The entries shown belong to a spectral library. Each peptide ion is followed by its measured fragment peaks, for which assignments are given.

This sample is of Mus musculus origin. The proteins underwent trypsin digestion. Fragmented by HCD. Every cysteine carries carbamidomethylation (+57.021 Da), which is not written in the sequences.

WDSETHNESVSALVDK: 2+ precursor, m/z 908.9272
129.102 43 y1-H2O
130.086 30 y1-NH3
147.113 62 y1
159.092 34 imm W
226.118 15
244.129 12 y2-H2O
262.140 100 y2
275.172 33
285.087 12
302.112 14 b2
361.208 55 y3
388.256 12
474.294 20 y4
487.255 18
545.331 12 y5
599.812 19 y11^2
602.305 11
627.753 15 b11-H2O^2
632.362 32 y6
650.336 15 y12^2
658.333 23
756.297 15 b6
758.370 44 y14^2
815.882 15 y15^2
818.465 21 y8
870.339 13 b7
899.921 17 p-H2O^2
900.416 37 p-NH3^2
947.506 17 y9
999.383 19 b8
1061.546 35 y10
1086.404 13 b9
1167.476 12 b10-H2O
1185.493 15 b10
1198.610 32 y11
1299.671 16 y12
1325.526 14
1343.551 25 b12
1456.639 25 b13
1555.713 17 b14
Confidence: 90%

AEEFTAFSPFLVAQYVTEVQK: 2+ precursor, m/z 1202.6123
183.149 17
201.088 34 b2
213.087 21
256.145 17
259.092 8
278.115 28
284.140 28
294.181 33
296.125 31
298.177 10
302.150 19
314.136 26
330.129 29 b3
335.136 9
358.214 10 internal-PFL
360.157 9
374.241 10 y3
403.197 17 internal-AFSP
410.167 10
431.200 10
449.212 8
577.313 100
604.328 24 y5
631.278 18 b6-H2O
649.281 14 b6
703.397 8 y6
708.354 18
819.442 9
866.467 17 y7
994.507 25 y8
1065.550 31 y9
1077.522 49
1078.521 58
1099.510 15
1164.615 9 y10
1183.034 18
1521.834 58 y13
1608.882 30 y14
1609.852 27
1755.926 25 y15
Confidence: 99%

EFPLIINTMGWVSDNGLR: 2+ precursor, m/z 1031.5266
159.092 10 imm W
175.119 29 y1
183.149 53 internal-PL-CO
200.139 18 internal-IN-CO
211.144 100 internal-PL
228.135 15 internal-IN
249.124 27 a2
277.119 30 b2
296.233 13
317.220 12
324.229 58 internal-PLI
341.221 11 internal-IIN
356.161 48 b3-H2O
374.170 23 b3
440.250 20
441.251 29
459.267 63 y4
468.246 39
469.247 65 b4-H2O
487.261 16
574.294 11 y5
582.328 10 b5-H2O
600.341 19 b5
615.316 25
616.317 38
661.330 30 y6
715.390 16
760.396 23 y7
855.469 14
946.476 21 y8
1003.495 64 y9
1013.536 10
1134.539 37 y10
1235.584 37 y11
1287.630 11
1332.604 21 y12-NH3
1349.628 92 y12
1445.691 17 y13-NH3
1462.713 96 y13
1575.795 32 y14
Confidence: 99%

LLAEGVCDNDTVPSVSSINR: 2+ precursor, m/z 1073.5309
175.119 5 y1
199.181 7 a2
201.087 3 internal-AE
227.175 9 b2
258.109 4 internal-AEG
289.162 4 y2
298.212 4 b3
329.182 3
357.176 3 internal-AEGV
371.192 3 internal-LAEG
381.215 2
425.240 2
442.265 3
470.260 4
489.280 5 y4
505.136 4 internal-CDND
538.326 2
555.352 3 a6
576.311 15 y5
583.350 2 b6
675.381 3 y6
762.412 4 y7
841.455 3 y8-H2O
842.442 4 y8-NH3
859.464 100 y8
958.532 8 y9
965.432 2
1059.579 14 y10
1079.527 2
1174.612 6 y11
1269.639 2
1270.638 2 y12-H2O
1288.652 9 y12
1403.678 9 y13
1425.716 3
1545.701 2 y14-H2O
1546.686 5 y14-NH3
1563.709 22 y14
1662.777 3 y15
1719.798 9 y16
Confidence: 99%